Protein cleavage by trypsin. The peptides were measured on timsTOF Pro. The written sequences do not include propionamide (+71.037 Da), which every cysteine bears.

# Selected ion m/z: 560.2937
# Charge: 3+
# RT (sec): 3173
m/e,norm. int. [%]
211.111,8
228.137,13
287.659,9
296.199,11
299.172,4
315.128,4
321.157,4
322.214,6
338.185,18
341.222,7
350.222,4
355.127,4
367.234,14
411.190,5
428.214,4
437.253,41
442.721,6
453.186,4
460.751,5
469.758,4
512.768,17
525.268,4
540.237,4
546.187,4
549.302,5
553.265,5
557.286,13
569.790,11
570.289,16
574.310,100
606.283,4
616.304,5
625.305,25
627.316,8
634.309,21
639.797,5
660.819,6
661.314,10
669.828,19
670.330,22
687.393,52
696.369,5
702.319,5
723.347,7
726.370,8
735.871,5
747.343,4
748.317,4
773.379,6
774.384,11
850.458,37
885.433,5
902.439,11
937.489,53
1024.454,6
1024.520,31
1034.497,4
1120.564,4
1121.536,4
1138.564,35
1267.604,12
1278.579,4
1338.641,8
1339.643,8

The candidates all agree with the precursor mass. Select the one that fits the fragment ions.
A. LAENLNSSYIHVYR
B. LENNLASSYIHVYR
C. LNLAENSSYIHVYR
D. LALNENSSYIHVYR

Pick C, LNLAENSSYIHVYR.

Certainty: 0.99
Interpreted peaks: {"y2": 338.185, "y3": 437.253, "y4": 574.310, "y4²⁺": 287.659, "y5": 687.393, "y6": 850.458, "y7": 937.489, "y8": 1024.520, "y8²⁺": 512.768, "y9": 1138.564, "y9²⁺": 569.790, "y10": 1267.604, "y10²⁺": 634.309, "y11": 1338.641, "y11²⁺": 669.828, "y12²⁺": 726.370, "b2": 228.137, "b3": 341.222, "y2-NH3": 321.157, "y4-NH3": 557.286, "y9-H2O": 1120.564, "y9-NH3": 1121.536, "y10-H2O²⁺": 625.305, "y11-H2O²⁺": 660.819, "y11-NH3²⁺": 661.314, "y13-H2O²⁺": 774.384, "b2-NH3": 211.111, "internal NLA": 299.172, "internal AEN": 315.128, "internal IHV": 350.222, "internal NLAE": 428.214, "y11²⁺ isotope": 670.330, "y11 isotope": 1339.643}